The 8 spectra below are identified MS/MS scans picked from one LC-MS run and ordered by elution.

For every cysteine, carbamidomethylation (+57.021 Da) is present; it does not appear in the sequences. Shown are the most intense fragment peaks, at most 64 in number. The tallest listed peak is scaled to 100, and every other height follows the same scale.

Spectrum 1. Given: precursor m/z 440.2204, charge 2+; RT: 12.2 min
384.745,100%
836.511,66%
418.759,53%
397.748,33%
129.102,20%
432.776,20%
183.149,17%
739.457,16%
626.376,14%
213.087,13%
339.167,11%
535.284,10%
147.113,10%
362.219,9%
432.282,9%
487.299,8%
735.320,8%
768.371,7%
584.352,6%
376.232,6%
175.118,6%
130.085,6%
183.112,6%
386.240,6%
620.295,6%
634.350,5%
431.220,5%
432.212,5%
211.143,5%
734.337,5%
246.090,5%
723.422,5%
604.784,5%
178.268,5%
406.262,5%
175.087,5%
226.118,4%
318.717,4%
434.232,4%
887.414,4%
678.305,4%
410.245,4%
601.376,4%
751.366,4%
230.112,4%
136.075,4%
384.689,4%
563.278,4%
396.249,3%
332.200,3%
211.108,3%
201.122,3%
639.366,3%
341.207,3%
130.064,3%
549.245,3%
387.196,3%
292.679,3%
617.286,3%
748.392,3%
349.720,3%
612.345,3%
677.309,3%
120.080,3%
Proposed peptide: MNVTSTAR
Reliability: 90%
Runners-up: none
Peak assignments: {"535.284": "y5", "175.118": "y1", "634.350": "y6", "431.220": "prec-H2O 2+", "246.090": "b2", "434.232": "y4", "748.392": "y7"}

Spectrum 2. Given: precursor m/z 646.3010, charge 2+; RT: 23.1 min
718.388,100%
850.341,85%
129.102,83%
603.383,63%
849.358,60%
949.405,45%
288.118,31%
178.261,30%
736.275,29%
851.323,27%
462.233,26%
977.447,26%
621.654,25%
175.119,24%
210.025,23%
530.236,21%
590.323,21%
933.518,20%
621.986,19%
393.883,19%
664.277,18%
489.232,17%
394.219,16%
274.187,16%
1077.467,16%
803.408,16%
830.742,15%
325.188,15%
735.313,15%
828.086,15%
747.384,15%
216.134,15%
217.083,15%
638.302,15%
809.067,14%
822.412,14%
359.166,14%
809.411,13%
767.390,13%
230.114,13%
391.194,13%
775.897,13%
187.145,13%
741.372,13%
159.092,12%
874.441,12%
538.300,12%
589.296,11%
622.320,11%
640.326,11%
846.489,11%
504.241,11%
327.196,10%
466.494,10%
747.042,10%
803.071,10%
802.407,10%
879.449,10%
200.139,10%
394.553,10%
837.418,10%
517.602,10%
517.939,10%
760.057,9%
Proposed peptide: LTQVDACEEAR
Reliability: 99%
Runners-up: none
Peak assignments: {"850.341": "y7", "949.405": "y8", "175.119": "y1", "530.236": "y9-H2O 2+", "664.277": "y5", "1077.467": "y9", "325.188": "b3-H2O", "735.313": "y6", "187.145": "a2", "504.241": "y4"}

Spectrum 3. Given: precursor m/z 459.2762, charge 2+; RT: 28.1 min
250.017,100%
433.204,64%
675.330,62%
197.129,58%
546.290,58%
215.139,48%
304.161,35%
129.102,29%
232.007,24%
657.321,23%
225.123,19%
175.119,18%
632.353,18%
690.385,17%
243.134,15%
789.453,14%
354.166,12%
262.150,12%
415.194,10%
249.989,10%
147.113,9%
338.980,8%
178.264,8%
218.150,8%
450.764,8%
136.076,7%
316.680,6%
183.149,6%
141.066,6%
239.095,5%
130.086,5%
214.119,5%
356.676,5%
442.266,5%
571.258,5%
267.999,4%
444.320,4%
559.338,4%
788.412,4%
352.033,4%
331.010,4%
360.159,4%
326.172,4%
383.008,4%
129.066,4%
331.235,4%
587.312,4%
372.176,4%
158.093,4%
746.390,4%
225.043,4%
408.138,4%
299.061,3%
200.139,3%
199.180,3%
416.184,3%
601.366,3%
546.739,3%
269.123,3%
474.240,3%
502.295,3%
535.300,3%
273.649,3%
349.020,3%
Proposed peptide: KVMDILAK
Reliability: 90%
Runners-up: none
Peak assignments: {"129.102": "y1-H2O", "690.385": "y6", "789.453": "y7", "147.113": "y1", "218.150": "y2", "450.764": "prec-NH3 2+", "130.086": "y1-NH3", "444.320": "y4", "559.338": "y5", "331.235": "y3", "587.312": "b5", "200.139": "y2-H2O", "474.240": "b4"}

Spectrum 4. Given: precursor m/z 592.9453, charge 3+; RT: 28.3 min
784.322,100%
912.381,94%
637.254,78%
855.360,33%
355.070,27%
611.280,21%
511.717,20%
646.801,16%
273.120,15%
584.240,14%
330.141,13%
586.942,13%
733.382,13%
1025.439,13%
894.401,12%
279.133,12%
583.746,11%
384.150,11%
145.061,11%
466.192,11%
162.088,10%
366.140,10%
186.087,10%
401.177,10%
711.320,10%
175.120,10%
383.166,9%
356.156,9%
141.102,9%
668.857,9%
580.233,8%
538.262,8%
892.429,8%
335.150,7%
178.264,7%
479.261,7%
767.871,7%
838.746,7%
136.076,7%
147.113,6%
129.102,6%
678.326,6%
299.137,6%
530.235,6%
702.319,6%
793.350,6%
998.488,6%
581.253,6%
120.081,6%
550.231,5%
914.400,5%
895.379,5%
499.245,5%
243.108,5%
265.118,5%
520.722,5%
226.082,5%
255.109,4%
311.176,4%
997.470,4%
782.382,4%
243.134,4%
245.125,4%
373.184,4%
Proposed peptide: QNLEAPVMTDKDCQK
Reliability: 99%
Runners-up: none
Peak assignments: {"611.280": "y10 2+", "646.801": "y11 2+", "586.942": "prec-H2O 3+", "1025.439": "y8", "894.401": "y7", "711.320": "y12 2+", "538.262": "b5-H2O", "767.871": "y13 2+", "147.113": "y1", "129.102": "y1-H2O", "678.326": "y5", "702.319": "y12-H2O 2+", "793.350": "y6", "550.231": "y4", "243.108": "b2", "226.082": "b2-NH3"}

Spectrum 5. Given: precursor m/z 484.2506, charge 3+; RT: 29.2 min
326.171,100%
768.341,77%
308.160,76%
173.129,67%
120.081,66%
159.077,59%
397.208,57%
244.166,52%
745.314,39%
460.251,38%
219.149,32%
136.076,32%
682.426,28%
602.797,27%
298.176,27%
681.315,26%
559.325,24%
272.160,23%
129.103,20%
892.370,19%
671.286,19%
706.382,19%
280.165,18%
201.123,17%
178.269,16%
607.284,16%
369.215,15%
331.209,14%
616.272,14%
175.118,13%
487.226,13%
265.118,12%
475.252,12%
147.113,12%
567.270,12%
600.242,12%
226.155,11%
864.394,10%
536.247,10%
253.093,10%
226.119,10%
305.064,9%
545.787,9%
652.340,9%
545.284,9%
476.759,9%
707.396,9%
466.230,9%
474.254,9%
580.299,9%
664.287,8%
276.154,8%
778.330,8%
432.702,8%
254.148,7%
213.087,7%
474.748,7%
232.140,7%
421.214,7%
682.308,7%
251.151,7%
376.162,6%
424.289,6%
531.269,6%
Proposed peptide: FVDHHDLLTEPK
Reliability: 99%
Runners-up: none
Peak assignments: {"120.081": "imm F", "244.166": "y2", "219.149": "a2", "602.797": "y10 2+", "129.103": "y1-H2O", "147.113": "y1", "226.155": "y2-H2O", "864.394": "b7", "545.787": "y9 2+ M+1", "652.340": "y11 2+", "545.284": "y9 2+", "476.759": "y8 2+", "474.254": "y4", "432.702": "b7 2+", "376.162": "b6 2+"}
Likely co-fragmented peptide: RSENEEFVEVGR/3 at m/z 484.24, with y1 175.118, y2 232.140, y3 331.209, y4 460.251, b4 487.226, y6 706.382, b6 745.314

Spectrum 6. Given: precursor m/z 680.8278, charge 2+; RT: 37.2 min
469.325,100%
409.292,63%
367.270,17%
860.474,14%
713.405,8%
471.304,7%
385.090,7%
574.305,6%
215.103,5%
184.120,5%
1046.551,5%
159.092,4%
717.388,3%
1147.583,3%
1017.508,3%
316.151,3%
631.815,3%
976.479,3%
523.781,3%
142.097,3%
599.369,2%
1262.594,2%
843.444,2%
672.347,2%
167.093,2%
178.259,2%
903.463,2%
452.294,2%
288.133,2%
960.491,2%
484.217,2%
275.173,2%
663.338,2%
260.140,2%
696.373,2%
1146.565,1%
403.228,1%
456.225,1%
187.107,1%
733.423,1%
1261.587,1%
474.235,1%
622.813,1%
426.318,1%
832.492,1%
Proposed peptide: VDEGGWNTVQGAK
Reliability: 90%
Runners-up: none
Peak assignments: {"215.103": "b2", "159.092": "imm W", "717.388": "y7", "1017.508": "y10", "316.151": "a3", "903.463": "y8", "960.491": "y9", "275.173": "y3", "1146.565": "y11", "403.228": "y4", "187.107": "a2", "1261.587": "y12"}

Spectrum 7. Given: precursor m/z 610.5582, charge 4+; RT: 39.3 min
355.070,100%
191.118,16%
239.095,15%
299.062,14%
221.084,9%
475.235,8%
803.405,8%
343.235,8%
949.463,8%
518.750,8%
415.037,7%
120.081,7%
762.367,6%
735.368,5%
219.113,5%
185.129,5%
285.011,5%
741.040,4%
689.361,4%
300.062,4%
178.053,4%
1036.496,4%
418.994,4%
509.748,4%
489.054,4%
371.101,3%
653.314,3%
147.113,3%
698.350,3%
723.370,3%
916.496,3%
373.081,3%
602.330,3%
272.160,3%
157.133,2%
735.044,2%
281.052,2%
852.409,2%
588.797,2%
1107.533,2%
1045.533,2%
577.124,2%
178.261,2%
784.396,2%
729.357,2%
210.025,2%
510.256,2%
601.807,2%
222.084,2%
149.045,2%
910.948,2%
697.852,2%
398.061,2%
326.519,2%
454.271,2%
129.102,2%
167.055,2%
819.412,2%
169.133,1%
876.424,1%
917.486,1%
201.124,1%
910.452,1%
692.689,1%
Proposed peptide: AFEGQAHSGKGPAGVELNSMQPVK
Reliability: 90%
Runners-up: none
Peak assignments: {"191.118": "a2", "803.405": "y7", "343.235": "y3", "120.081": "imm F", "762.367": "b16 2+", "219.113": "b2", "741.040": "y22 3+", "689.361": "y6", "147.113": "y1", "916.496": "y8", "602.330": "y5", "1045.533": "y9", "910.948": "b19-NH3 2+", "697.852": "b15 2+", "454.271": "y4-NH3", "129.102": "y1-H2O", "910.452": "b19-H2O 2+"}
Likely co-fragmented peptide: IASPEGQDYLK/2 at m/z 610.81, with b2 185.129, b3 272.160, y6 723.370, y7 852.409, y8 949.463, y9 1036.496, y10 1107.533

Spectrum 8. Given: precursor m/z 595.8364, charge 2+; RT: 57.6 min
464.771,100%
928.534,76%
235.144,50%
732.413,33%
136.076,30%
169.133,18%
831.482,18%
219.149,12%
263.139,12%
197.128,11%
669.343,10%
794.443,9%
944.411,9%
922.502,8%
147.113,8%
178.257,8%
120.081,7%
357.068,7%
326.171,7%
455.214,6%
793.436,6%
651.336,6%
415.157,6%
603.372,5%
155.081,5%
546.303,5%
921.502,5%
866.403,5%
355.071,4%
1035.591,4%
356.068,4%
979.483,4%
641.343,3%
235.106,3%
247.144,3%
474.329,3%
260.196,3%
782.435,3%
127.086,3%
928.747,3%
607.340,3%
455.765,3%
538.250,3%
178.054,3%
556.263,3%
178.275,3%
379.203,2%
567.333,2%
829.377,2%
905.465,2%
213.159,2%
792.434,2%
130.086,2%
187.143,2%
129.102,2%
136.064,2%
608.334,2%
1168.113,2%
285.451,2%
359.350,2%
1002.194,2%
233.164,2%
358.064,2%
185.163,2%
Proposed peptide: VYPVEETLLK
Reliability: 99%
Runners-up: none
Peak assignments: {"464.771": "y8 2+", "928.534": "y8", "235.144": "a2", "732.413": "y6", "136.076": "imm Y", "169.133": "internal-PV-CO", "831.482": "y7", "263.139": "b2", "197.128": "internal-PV", "669.343": "internal-PVEETL", "147.113": "y1", "326.171": "internal-PVE", "455.214": "internal-PVEE", "603.372": "y5", "546.303": "y9 2+", "474.329": "y4", "260.196": "y2", "455.765": "y8-H2O 2+", "556.263": "internal-PVEET", "130.086": "y1-NH3", "129.102": "y1-H2O"}

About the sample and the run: Origin (species): Mus musculus. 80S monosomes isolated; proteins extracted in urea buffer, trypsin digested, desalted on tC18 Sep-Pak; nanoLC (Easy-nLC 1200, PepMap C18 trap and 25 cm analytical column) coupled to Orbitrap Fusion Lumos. Conditions of this sample: material: testis; time: 4 weeks postnatal; extract: 80S ribosome (monosome) proteins. Peptides were produced with trypsin as the protease. For these measurements the instrument was Orbitrap Fusion Lumos and fragmentation was done by HCD.